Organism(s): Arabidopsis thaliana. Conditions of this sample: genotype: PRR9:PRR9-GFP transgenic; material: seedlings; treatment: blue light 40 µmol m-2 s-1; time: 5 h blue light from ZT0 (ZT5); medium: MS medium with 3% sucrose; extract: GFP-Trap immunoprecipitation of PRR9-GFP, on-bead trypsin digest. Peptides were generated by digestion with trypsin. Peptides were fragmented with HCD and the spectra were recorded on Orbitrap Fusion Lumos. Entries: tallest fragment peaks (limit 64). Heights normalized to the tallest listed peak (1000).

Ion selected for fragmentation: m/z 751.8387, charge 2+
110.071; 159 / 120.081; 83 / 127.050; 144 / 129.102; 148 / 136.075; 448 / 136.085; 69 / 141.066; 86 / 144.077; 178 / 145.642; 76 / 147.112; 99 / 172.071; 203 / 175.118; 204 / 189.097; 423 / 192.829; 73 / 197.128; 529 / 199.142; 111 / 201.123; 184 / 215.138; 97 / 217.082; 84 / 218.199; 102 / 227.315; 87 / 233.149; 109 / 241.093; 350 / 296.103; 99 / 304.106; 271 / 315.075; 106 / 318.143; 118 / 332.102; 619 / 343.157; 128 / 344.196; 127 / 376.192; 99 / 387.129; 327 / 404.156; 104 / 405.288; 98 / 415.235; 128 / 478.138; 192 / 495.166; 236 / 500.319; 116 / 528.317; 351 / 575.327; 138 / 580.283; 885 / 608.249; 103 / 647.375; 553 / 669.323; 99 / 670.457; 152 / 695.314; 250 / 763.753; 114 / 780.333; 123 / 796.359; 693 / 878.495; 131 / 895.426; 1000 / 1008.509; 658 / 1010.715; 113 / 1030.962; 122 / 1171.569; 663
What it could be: {"[Carbamidomethyl]-NC[Carbamidomethyl]YIVTDGFSGGR": "80%", "none of these": "20%"}
Neutral mass: 1501.663 Da
Assigned peaks:
F immonium	120.081
Y immonium	136.075
a(1)	144.077
b(1)	172.071
y(1)	175.118
int VT	201.123
int TD	217.082
a(2)	304.106
b(2)-NH3	315.075
b(2)	332.102
y(4)	376.192
b(3)-NH3	478.138
b(3)	495.166
y(6)	580.283
b(4)	608.249
y(7)	695.314
y(8)	796.359
y(9)	895.426
y(10)	1008.509
y(11)	1171.569